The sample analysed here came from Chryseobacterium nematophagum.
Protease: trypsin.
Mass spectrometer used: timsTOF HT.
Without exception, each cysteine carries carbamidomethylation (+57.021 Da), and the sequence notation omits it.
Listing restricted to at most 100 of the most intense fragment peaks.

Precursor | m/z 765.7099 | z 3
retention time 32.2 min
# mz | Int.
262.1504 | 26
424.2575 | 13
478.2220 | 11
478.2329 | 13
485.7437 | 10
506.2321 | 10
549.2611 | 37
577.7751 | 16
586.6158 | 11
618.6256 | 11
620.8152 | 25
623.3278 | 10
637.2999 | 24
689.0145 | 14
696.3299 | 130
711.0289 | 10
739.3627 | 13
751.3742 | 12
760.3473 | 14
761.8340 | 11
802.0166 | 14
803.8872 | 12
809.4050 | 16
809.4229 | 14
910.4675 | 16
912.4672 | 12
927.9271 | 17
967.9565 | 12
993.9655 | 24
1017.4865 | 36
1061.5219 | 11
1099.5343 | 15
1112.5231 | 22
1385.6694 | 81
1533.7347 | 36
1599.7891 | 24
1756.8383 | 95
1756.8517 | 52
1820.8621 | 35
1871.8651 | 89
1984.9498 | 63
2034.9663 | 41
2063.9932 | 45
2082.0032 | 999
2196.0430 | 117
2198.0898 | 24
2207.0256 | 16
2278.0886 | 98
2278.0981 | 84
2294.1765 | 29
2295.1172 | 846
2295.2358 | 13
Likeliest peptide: VNPLDGSEKDKSDTLFATDSR
Assignment confidence: 99%
Formula: C96H155N27O38
Backbone bonds with an ion: 13 of 20
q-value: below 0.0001
Protein match: RHS repeat-associated core domain-containing protein (D1632_12645, A0A3M7L6U1)
Residues: 193-213
Species: Chryseobacterium nematophagum
Neutral mass: 2294.108 Da
Fragment assignments: 262.1504: y2, 424.2575: b4, 478.2220: y4, 549.2611: y5, 620.8152: y11^2+, 696.3299: y6, 809.4229: y7, 910.4675: y8, 927.9271: y17-17^2+, 1017.4865: b19^2+, 1112.5231: y10, 1385.6694: b13, 1599.7891: b15, 1756.8383: y16, 1871.8651: y17, 1984.9498: y18, 2063.9932: y19-18, 2082.0032: y19, 2196.0430: y20, 2295.1172: precursor